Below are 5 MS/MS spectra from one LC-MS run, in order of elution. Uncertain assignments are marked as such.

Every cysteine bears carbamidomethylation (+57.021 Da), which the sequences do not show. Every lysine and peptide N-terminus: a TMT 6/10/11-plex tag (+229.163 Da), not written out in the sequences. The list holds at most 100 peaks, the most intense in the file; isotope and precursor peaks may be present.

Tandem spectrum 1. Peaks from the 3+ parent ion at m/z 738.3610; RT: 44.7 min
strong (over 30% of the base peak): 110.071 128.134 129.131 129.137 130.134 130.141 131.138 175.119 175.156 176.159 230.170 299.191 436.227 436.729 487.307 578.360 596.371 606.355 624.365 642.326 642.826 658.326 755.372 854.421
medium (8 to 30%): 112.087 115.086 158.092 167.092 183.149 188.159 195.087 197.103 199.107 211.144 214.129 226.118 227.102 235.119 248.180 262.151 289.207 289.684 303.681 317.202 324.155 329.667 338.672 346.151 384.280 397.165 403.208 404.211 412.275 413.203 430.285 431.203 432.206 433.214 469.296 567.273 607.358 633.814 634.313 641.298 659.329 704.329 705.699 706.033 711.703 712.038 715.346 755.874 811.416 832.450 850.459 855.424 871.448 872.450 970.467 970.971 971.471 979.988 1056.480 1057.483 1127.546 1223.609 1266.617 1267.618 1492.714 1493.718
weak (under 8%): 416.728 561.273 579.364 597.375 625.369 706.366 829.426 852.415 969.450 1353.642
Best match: SLGHPEPLS[Phospho]N[Deamidated]GRPQGNSR [good]
Error: +1.0 ppm; Protein match: Presenilin-1 (PSEN1, P49768); Protein's organism: Homo sapiens
Identified fragments:
* 175.119 = y1
* 262.151 = y2
* 433.214 = y4
* 561.273 = y5
* 658.326 = y6
* 329.667 = y6^2
* 871.448 = y8
* 436.227 = y8^2
* 317.202 = b1
* 430.285 = b2
* 487.307 = b3
* 624.365 = b4
* 850.459 = b6
* 158.092 = y1-NH3
* 641.298 = y6-NH3
* 854.421 = y8-NH3
* 969.450 = y9-NH3
* 412.275 = b2-H2O
* 469.296 = b3-H2O
* 606.355 = b4-H2O
* 303.681 = b4-H2O^2
* 832.450 = b6-H2O
* 416.728 = b6-H2O^2
* 289.207 = a1
* 596.371 = a4
* 705.699 = precursor-H3PO4^3
* 167.092 = int. GH-CO
* 183.149 = int. PL-CO
* 195.087 = int. GH
* 199.107 = int. PE-CO
* 211.144 = int. PL
* 214.129 = int. GR
* 226.118 = int. PQ
* 227.102 = int. PE
* 235.119 = int. HP
* 324.155 = int. PEP
* 110.071 = imm H
* 112.087 = imm R-NH3
* 230.170 = intact tag
* 128.134 = reporter ion
* 129.131 = reporter ion
* 129.137 = reporter ion
* 130.134 = reporter ion
* 130.141 = reporter ion
* 131.138 = reporter ion
* 436.729 = y8^2 M+1
* 597.375 = a4 M+1
* 607.358 = b4-H2O M+1
* 625.369 = b4 M+1
* 659.329 = y6 M+1
* 706.033 = precursor-H3PO4^3 M+1
* 706.366 = precursor-H3PO4^3 M+2
* 855.424 = y8-NH3 M+1
* 872.450 = y8 M+1

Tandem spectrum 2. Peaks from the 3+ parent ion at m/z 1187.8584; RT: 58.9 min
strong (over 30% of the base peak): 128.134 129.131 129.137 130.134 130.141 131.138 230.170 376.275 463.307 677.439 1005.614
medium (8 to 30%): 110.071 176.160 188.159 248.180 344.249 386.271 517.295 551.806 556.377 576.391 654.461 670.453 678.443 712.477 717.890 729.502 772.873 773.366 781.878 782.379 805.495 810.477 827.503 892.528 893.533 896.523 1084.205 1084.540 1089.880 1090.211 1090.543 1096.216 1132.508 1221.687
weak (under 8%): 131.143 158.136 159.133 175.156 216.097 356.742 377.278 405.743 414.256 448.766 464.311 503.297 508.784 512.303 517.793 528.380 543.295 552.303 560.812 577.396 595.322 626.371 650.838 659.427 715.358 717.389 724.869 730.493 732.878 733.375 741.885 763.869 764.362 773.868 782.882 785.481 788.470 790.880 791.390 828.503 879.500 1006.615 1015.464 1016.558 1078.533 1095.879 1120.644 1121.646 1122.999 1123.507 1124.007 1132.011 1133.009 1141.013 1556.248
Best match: RGLRDS[Phospho]HSSEEDEAS[Phospho]S[Phospho]QTDLSQTISK [good]
Error: +1.6 ppm; Protein match: Torsin-1A-interacting protein 1 (TOR1AIP1, Q5JTV8); Protein's organism: Homo sapiens
Identified fragments:
* 376.275 = y1
* 463.307 = y2
* 576.391 = y3
* 677.439 = y4
* 805.495 = y5
* 892.528 = y6
* 1005.614 = y7
* 1120.644 = y8
* 1221.687 = y9
* 386.271 = b1
* 556.377 = b3
* 712.477 = b4
* 356.742 = b4^2
* 827.503 = b5
* 414.256 = b5^2
* 659.427 = y4-H2O
* 788.470 = y5-NH3
* 1015.464 = y16-H3PO4^2
* 810.477 = b5-NH3
* 405.743 = b5-NH3^2
* 896.523 = b6-H3PO4
* 448.766 = b6-H3PO4^2
* 517.295 = b7-H3PO4^2
* 560.812 = b8-H3PO4^2
* 790.880 = b12-H3PO4^2
* 528.380 = a3
* 216.097 = int. SQ
* 110.071 = imm H
* 230.170 = intact tag
* 128.134 = reporter ion
* 129.131 = reporter ion
* 129.137 = reporter ion
* 130.134 = reporter ion
* 130.141 = reporter ion
* 131.138 = reporter ion
* 131.143 = reporter ion
* 377.278 = y1 M+1
* 464.311 = y2 M+1
* 517.793 = b7-H3PO4^2 M+1
* 577.396 = y3 M+1
* 678.443 = y4 M+1
* 828.503 = b5 M+1
* 893.533 = y6 M+1
* 1006.615 = y7 M+1
* 1121.646 = y8 M+1

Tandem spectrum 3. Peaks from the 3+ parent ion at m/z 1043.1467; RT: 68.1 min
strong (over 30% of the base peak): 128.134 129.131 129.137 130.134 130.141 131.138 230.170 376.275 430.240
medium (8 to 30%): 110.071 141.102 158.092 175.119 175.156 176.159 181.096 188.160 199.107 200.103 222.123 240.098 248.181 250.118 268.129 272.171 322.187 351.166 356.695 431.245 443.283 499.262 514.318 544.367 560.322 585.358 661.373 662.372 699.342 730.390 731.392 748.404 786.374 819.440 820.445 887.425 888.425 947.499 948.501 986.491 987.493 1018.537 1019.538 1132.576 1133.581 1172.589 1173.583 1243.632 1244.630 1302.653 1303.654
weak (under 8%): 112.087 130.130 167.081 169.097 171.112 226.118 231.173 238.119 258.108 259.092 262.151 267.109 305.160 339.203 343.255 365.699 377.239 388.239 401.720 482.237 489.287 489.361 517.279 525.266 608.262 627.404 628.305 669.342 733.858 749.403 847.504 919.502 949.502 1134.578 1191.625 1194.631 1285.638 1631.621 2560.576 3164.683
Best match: GTTATSAQANST[Phospho]PTSVASVVTSAES[Phospho]PASR via the M+2 peak [tentative]; GTTATSAQANS[Phospho]TPTSVASVVTSAES[Phospho]PASR via the M+2 peak [speculative]; GTTATSAQANSTPTS[Phospho]VASVVTSAES[Phospho]PASR via the M+2 peak [speculative]; GTTATSAQANSTPT[Phospho]SVASVVTSAES[Phospho]PASR via the M+2 peak [speculative]
Protein match: Transcriptional repressor p66-alpha (GATAD2A, Q86YP4); Protein's organism: Homo sapiens
Identified fragments for the leading candidate:
* 175.119 = y1
* 262.151 = y2
* 430.240 = y4
* 388.239 = b2
* 489.287 = b3
* 560.322 = b4
* 661.373 = b5
* 748.404 = b6
* 819.440 = b7
* 947.499 = b8
* 1018.537 = b9
* 1132.576 = b10
* 158.092 = y1-NH3
* 499.262 = y5-H3PO4
* 628.305 = y6-H3PO4
* 699.342 = y7-H3PO4
* 786.374 = y8-H3PO4
* 887.425 = y9-H3PO4
* 986.491 = y10-H3PO4
* 1172.589 = y12-H3PO4
* 1243.632 = y13-H3PO4
* 730.390 = b6-H2O
* 1302.653 = b12-H3PO4
* 919.502 = a8
* 112.087 = imm R-NH3
* 230.170 = intact tag
* 128.134 = reporter ion
* 129.131 = reporter ion
* 129.137 = reporter ion
* 130.130 = reporter ion
* 130.134 = reporter ion
* 130.141 = reporter ion
* 131.138 = reporter ion
* 231.173 = intact tag M+1
* 431.245 = y4 M+1
* 662.372 = b5 M+1
* 731.392 = b6-H2O M+1
* 749.403 = b6 M+1
* 820.445 = b7 M+1
* 888.425 = y9-H3PO4 M+1
* 948.501 = b8 M+1
* 949.502 = b8 M+2
* 987.493 = y10-H3PO4 M+1
* 1019.538 = b9 M+1
* 1133.581 = b10 M+1
* 1134.578 = b10 M+2
* 1173.583 = y12-H3PO4 M+1
* 1244.630 = y13-H3PO4 M+1
* 1303.654 = b12-H3PO4 M+1

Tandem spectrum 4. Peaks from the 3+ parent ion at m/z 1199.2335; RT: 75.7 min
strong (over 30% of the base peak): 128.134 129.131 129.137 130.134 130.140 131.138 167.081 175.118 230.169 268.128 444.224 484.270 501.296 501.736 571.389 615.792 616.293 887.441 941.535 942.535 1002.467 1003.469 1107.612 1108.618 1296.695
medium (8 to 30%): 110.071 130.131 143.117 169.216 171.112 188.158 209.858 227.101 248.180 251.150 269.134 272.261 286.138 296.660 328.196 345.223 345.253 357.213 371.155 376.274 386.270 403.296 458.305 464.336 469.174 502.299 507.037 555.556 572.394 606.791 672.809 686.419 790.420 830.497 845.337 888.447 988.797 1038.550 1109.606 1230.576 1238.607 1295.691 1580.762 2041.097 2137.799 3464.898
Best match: RDPSSNDINGGM[Oxidation]EPTPSTVSTPS[Phospho]PSADLLGLR via the M+2 peak [good]
Protein match: AP-2 complex subunit alpha-1 (AP2A1, O95782); Protein's organism: Homo sapiens
Identified fragments:
* 175.118 = y1
* 345.223 = y3
* 458.305 = y4
* 571.389 = y5
* 686.419 = y6
* 941.535 = y9
* 386.270 = b1
* 501.296 = b2
* 251.150 = b2^2
* 328.196 = y3-NH3
* 1107.612 = y11-H3PO4
* 1295.691 = y13-H3PO4
* 484.270 = b2-NH3
* 268.128 = int. TPS-H2O
* 286.138 = int. TPS
* 371.155 = int. PSAD
* 230.169 = intact tag
* 128.134 = reporter ion
* 129.131 = reporter ion
* 129.137 = reporter ion
* 130.131 = reporter ion
* 130.134 = reporter ion
* 130.140 = reporter ion
* 131.138 = reporter ion
* 269.134 = int. TPS-H2O M+1
* 502.299 = b2 M+1
* 572.394 = y5 M+1
* 942.535 = y9 M+1
* 1108.618 = y11-H3PO4 M+1
* 1296.695 = y13-H3PO4 M+1

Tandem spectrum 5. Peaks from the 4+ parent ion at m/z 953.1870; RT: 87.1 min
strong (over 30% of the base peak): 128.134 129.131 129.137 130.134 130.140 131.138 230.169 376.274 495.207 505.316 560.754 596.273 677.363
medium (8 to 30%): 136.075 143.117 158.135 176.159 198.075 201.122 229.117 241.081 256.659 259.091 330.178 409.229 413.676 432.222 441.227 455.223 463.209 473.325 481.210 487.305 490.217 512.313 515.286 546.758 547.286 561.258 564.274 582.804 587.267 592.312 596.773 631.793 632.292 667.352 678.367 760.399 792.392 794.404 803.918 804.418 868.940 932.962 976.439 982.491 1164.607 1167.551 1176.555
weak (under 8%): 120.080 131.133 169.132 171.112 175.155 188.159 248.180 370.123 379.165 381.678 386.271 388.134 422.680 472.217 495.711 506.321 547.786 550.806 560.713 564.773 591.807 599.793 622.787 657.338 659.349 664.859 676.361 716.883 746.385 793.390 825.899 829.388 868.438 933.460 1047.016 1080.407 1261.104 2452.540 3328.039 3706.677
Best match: RGS[Phospho]M[Oxidation]SYLAAVEEEVEES[Phospho]SVKSDN[Deamidated]GDEK [good]
Error: -1.5 ppm; Protein match: Nesprin-2 (SYNE2, Q8WXH0); Protein's organism: Homo sapiens
Identified fragments:
* 376.274 = y1
* 505.316 = y2
* 677.363 = y4
* 792.392 = y5
* 676.361 = y8^2
* 386.271 = b1
* 379.165 = b4^2
* 422.680 = b5^2
* 560.754 = b7^2
* 596.273 = b8^2
* 631.793 = b9^2
* 487.305 = y2-H2O
* 976.439 = y7-H2O
* 667.352 = y8-H2O^2
* 716.883 = y9-H2O^2
* 760.399 = y10-H2O^2
* 803.918 = y11-H3PO4^2
* 868.438 = y12-H3PO4^2
* 932.962 = y13-H3PO4^2
* 982.491 = y14-H3PO4^2
* 1047.016 = y15-H3PO4^2
* 1261.104 = y19-H3PO4^2
* 512.313 = b3-H3PO4
* 256.659 = b3-H3PO4^2
* 659.349 = b4-H3PO4
* 330.178 = b4-H3PO4^2
* 746.385 = b5-H3PO4
* 413.676 = b5-H2O^2
* 455.223 = b6-H3PO4^2
* 495.207 = b6-H2O^2
* 547.286 = b8-H3PO4^2
* 587.267 = b8-H2O^2
* 1164.607 = b9-H3PO4
* 582.804 = b9-H3PO4^2
* 622.787 = b9-H2O^2
* 825.899 = b13-H3PO4^2
* 143.117 = int. AV-CO
* 171.112 = int. AV
* 201.122 = int. VE-CO
* 229.117 = int. VE
* 241.081 = int. EE-H2O
* 259.091 = int. EE
* 370.123 = int. EEE-H2O
* 388.134 = int. EEE
* 136.075 = imm Y
* 230.169 = intact tag
* 128.134 = reporter ion
* 129.131 = reporter ion
* 129.137 = reporter ion
* 130.134 = reporter ion
* 130.140 = reporter ion
* 131.133 = reporter ion
* 131.138 = reporter ion
* 495.711 = b6-H2O^2 M+1
* 506.321 = y2 M+1
* 547.786 = b8-H3PO4^2 M+1
* 561.258 = b7^2 M+1
* 596.773 = b8^2 M+1
* 632.292 = b9^2 M+1
* 678.367 = y4 M+1
* 793.390 = y5 M+1
* 804.418 = y11-H3PO4^2 M+1
* 868.940 = y12-H3PO4^2 M+1
* 933.460 = y13-H3PO4^2 M+1

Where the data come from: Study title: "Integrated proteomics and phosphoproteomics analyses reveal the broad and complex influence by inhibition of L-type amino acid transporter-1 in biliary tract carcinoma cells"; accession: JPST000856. The biological material was derived from Homo sapiens. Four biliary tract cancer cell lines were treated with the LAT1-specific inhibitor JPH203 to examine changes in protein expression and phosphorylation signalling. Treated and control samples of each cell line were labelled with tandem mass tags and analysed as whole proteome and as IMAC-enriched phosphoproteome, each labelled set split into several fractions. Sample conditions: strain: KKU-213; material: biliary tract cancer cells; extract: IMAC phosphopeptide enrichment. Digest: trypsin. Mass spectrometer used: Q Exactive.